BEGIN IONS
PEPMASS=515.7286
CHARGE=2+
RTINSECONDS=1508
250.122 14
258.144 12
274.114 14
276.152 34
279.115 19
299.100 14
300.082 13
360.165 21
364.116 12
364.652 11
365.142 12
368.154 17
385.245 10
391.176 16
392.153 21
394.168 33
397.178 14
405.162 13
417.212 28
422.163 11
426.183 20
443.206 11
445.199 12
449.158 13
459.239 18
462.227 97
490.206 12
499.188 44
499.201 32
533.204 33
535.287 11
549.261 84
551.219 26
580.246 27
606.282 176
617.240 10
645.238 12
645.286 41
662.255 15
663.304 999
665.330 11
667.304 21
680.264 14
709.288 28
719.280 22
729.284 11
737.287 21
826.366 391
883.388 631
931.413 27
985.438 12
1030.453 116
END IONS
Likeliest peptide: FGYGGSWEK
Est. probability: 99%
Formula: C49H63N11O14
Calculated mass: 1029.4556 Da
Share of listed intensity explained: 80%
Backbone bonds with an ion: 7 of 8
Precursor neutral mass: 1029.443 Da
Residues the ladder does not order: E8-K9
Ion assignments:
  258.144 y2-H2O+
  274.114 int(SW)
  276.152 y2+
  365.142 int(YGGS)
  368.154 b3+
  445.199 y3-NH3+
  462.227 y3+
  549.261 y4+
  551.219 b6-H2O+
  606.282 y5+
  645.286 y6-H2O+
  663.304 y6+
  737.287 b7-H2O+
  826.366 y7+
  883.388 y8+
  1030.453 precursor+

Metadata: The protease here was trypsin.